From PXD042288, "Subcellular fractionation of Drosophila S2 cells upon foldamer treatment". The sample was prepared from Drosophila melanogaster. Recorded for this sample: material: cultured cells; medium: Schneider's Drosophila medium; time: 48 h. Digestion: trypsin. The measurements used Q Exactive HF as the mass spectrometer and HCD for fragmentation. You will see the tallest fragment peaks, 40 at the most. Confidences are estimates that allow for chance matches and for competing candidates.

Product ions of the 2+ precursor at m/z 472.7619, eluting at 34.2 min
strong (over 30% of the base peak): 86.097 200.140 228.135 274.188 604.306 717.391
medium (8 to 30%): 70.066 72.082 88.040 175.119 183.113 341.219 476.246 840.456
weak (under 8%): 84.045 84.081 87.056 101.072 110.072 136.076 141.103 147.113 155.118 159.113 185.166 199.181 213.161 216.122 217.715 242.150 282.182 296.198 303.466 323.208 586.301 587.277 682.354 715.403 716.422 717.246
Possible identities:
- NLLQSDVR (99%)
Formula: C39H69N13O14
Mass error: +0.6 ppm
Explained intensity: 82%
Backbone bonds with an ion: 5 of 7
Protein: LP02352p (Dmel\CG18596, Q9VD22)
Position in protein: 171-178
Taxon: Drosophila melanogaster
Order taken from the database: N1-L2, S5-D6
Fragment annotation: immonium V = 72.082; immonium Q-NH3 = 84.045; immonium L/I = 86.097; a1+ = 87.056; immonium D = 88.040; immonium Q = 101.072; y1+ = 175.119; a2+ = 200.140; b2+ = 228.135; internal LQ = 242.150; y2+ = 274.188; b3-H2O+ = 323.208; b3+ = 341.219; y4+ = 476.246; y5-H2O+ = 586.301; y5-NH3+ = 587.277; y5+ = 604.306; y6+ = 717.391